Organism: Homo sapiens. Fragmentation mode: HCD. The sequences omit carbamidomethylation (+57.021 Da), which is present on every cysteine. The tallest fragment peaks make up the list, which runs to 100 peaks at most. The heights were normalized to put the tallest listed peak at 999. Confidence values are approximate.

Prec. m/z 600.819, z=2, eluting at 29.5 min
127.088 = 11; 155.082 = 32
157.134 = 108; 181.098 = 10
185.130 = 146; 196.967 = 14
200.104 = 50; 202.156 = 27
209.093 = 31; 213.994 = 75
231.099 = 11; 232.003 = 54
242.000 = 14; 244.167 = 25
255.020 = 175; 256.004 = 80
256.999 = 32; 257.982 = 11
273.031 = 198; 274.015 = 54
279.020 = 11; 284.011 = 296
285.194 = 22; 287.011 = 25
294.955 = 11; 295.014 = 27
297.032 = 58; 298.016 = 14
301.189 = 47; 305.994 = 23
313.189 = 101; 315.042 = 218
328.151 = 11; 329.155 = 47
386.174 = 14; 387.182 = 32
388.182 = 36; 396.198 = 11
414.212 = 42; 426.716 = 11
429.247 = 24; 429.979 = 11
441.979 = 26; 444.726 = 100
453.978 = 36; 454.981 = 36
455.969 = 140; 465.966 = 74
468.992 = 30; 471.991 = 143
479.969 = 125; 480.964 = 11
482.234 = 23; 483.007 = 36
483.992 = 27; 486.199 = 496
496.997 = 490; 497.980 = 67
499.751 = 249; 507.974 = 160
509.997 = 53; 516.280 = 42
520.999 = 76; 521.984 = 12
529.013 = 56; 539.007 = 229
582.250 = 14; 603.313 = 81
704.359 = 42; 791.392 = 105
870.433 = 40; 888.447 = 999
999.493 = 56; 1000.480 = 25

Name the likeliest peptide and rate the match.
  LAQPSTSSQGPK [99%]

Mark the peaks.
a2 157.134
b2 185.130
y2 244.167
a3 285.194
y3 301.189
b3 313.189
y8(2+) 396.198
y4 429.247
y9(2+) 444.726
y10-H2O(2+) 499.751
y5 516.280
y6 603.313
y7 704.359
y8 791.392
y9-H2O 870.433
y9 888.447

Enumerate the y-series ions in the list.
y2, y3, y4, y5, y6, y7, y8 and y9.